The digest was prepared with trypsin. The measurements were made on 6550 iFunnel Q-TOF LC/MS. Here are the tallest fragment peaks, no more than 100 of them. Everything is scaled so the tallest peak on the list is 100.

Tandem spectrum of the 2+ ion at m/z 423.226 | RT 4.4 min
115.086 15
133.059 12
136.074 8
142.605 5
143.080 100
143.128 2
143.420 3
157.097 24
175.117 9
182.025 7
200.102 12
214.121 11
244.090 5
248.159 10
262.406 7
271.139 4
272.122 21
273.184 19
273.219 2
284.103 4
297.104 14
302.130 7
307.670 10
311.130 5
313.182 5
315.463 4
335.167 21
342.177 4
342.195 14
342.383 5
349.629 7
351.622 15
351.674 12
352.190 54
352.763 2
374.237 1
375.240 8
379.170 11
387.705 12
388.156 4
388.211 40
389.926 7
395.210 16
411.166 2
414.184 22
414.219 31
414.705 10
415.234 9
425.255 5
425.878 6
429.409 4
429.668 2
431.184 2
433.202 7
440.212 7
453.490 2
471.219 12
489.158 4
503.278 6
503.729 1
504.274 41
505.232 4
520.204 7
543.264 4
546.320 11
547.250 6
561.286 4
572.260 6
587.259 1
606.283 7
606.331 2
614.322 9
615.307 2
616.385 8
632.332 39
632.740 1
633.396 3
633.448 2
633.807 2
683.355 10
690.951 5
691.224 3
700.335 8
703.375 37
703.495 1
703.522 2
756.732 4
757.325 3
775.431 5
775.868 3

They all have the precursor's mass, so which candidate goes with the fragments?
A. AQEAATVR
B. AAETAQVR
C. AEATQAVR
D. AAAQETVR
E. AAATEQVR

Best fit: D

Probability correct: 0.99
Peak annotations: a2 at 115.09 | b2 at 143.08 | y1 at 175.12 | internal AQ at 200.10 | b3 at 214.12 | internal AAQ at 271.14 | y5-H2O++ at 307.67 | b4 at 342.18 | y6++ at 352.19 | y3 at 375.24 | y7++ at 387.71 | precursor-H2O++ at 414.22 | b5 at 471.22 | y4 at 504.27 | b6 at 572.26 | y5-H2O at 614.32 | y5-NH3 at 615.31 | y5 at 632.33 | y6 at 703.38